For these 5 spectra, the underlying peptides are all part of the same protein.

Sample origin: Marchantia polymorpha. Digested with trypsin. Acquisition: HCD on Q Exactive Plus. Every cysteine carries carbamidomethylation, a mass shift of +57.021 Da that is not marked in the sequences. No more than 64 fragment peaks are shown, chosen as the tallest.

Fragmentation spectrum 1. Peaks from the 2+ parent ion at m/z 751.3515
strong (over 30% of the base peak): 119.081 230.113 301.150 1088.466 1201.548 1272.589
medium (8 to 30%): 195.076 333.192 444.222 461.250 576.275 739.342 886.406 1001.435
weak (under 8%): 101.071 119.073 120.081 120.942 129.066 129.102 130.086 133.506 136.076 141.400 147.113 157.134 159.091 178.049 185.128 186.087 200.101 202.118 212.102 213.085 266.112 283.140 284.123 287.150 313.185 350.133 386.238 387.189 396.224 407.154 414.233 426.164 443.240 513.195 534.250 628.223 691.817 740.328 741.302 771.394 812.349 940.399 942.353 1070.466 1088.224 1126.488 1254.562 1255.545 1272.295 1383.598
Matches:
- TQALSDFYDQWK 0.99
What each peak is: 230.11 = b2, 301.15 = b3, 1272.59 = y10, 1088.47 = y8, 1201.55 = y9, 886.41 = y6, 1001.44 = y7, 576.28 = y4, 333.19 = y2, 739.34 = y5, 444.22 = y3-17, 461.25 = y3, 212.10 = b2-18, 284.12 = b3-17, 202.12 = a2, 443.24 = y3-18, 147.11 = y1, 213.09 = b2-17, 157.13 = internal AL-28, 414.23 = b4, 283.14 = b3-18, 407.15 = internal YDQ, 185.13 = internal AL, 101.07 = imm. Q, 386.24 = a4, 159.09 = imm. W, 130.09 = y1-17, 691.82 = y11-18(2+), 136.08 = imm. Y, 350.13 = internal SDF, 129.10 = y1-18, 120.08 = imm. F, 426.16 = internal DFY, 200.10 = internal QA, 513.20 = internal SDFY, 396.22 = b4-18, 387.19 = internal ALSD, 313.19 = internal QAL

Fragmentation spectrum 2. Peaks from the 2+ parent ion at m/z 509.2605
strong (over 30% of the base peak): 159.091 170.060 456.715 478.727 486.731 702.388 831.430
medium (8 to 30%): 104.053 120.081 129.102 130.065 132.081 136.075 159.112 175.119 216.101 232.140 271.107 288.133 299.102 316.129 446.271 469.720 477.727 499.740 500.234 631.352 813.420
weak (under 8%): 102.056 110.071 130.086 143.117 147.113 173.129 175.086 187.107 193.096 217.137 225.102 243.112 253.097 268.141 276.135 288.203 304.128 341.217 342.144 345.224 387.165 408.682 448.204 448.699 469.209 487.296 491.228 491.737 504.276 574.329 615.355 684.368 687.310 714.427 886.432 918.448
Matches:
- WEAGQTLGR 0.99
What each peak is: 702.39 = y7, 159.09 = imm. W, 831.43 = y8, 631.35 = y6, 316.13 = b2, 175.12 = y1, 288.13 = a2, 813.42 = y8-18, 446.27 = y4, 232.14 = y2, 345.22 = y3, 574.33 = y5, 387.17 = b3, 102.06 = imm. E

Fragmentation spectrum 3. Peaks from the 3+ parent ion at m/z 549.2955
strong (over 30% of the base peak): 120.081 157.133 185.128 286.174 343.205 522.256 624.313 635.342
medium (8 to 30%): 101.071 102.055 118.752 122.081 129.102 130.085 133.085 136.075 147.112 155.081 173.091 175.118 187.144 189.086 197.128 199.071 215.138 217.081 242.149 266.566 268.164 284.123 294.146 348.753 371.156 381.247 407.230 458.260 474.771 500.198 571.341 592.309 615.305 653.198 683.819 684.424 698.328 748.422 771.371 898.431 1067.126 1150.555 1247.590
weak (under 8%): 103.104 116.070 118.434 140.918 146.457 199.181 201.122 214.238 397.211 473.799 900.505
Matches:
- AITLPGESELIDLM[Oxidation]K 0.99
What each peak is: 157.13 = a2, 185.13 = b2, 624.31 = y11(2+), 522.26 = y4, 635.34 = y5, 286.17 = b3, 187.14 = internal IT-28, 268.16 = b3-18, 571.34 = y5-64, 748.42 = y6, 147.11 = y1, 102.06 = imm. E, 284.12 = internal PGE, 500.20 = internal PGESE, 294.15 = y2, 407.23 = y3, 155.08 = internal PG, 129.10 = y1-18, 381.25 = b4-18, 592.31 = y11-64(2+), 217.08 = internal ES, 458.26 = y4-64, 615.31 = y11-18(2+), 1150.56 = y10, 371.16 = internal PGES, 189.09 = internal ES-28, 684.42 = y6-64, 215.14 = internal IT, 130.09 = y1-17, 197.13 = internal IT-18, 199.07 = internal ES-18, 900.51 = y8-64

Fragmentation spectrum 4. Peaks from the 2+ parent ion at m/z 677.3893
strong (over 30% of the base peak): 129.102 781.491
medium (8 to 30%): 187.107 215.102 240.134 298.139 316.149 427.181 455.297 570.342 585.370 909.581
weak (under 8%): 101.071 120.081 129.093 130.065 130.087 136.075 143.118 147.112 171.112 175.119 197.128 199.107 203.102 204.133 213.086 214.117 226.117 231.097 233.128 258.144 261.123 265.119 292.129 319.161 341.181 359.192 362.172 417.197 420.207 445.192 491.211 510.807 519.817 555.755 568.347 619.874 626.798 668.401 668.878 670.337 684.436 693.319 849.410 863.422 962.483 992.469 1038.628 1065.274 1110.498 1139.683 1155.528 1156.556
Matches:
- DVTEKPVPSLLR 0.99
What each peak is: 781.49 = y7, 240.13 = internal EK-18, 187.11 = a2, 215.10 = b2, 570.34 = y10(2+), 585.37 = y5, 909.58 = y8, 427.18 = b4-18, 316.15 = b3, 298.14 = b3-18, 455.30 = y8(2+), 175.12 = y1, 231.10 = internal TE, 1038.63 = y9, 359.19 = internal TEK, 213.09 = internal TE-18, 258.14 = internal EK, 1139.68 = y10, 445.19 = b4, 619.87 = y11(2+), 684.44 = y6, 668.88 = parent-17(2+), 341.18 = internal TEK-18, 203.10 = internal TE-28, 417.20 = a4, 568.35 = y5-17, 510.81 = y9-18(2+), 670.34 = b6, 197.13 = internal PV, 519.82 = y9(2+)

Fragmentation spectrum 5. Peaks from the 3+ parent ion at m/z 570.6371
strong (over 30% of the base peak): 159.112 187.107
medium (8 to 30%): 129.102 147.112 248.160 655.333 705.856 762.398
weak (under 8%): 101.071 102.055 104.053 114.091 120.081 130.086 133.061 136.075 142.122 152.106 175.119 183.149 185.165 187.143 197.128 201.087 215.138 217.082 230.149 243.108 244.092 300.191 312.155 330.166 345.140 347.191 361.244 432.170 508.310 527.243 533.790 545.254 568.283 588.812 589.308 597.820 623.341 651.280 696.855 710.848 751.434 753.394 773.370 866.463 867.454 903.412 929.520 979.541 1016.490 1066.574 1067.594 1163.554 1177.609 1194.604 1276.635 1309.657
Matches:
- SVLTDQSLDKDFITK 0.99
What each peak is: 159.11 = a2, 187.11 = b2, 762.40 = y13(2+), 705.86 = y12(2+), 248.16 = y2, 147.11 = y1, 655.33 = y11(2+), 129.10 = y1-18, 589.31 = y10-17(2+), 1066.57 = y9, 597.82 = y10(2+), 866.46 = y7, 215.14 = internal LT, 508.31 = y4, 130.09 = y1-17, 751.43 = y6, 187.14 = internal LT-28, 753.39 = y13-18(2+), 979.54 = y8, 588.81 = y10-18(2+), 120.08 = imm. F, 244.09 = internal DQ, 230.15 = y2-18, 696.86 = y12-18(2+), 623.34 = y5, 101.07 = imm. Q, 1309.66 = y11, 361.24 = y3, 217.08 = internal TD, 197.13 = internal LT-18, 533.79 = y9(2+), 345.14 = internal TDQ, 312.16 = internal LTD-18, 330.17 = internal LTD, 300.19 = b3, 432.17 = internal TDQS, 1177.61 = y10-17

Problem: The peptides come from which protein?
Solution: Peptidase M1 leukotriene A4 hydrolase/aminopeptidase C-terminal domain-containing protein (AXG93_3102s1340, A0A176W8A8).

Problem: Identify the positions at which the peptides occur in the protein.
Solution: DVTEKPVPSLLR (700-711), WEAGQTLGR (742-750), SVLTDQSLDKDFITK (778-792), AITLPGESELIDLMK (793-807), TQALSDFYDQWK (892-903).

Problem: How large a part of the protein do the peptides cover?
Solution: A total of 63 of 1033 residues (6%).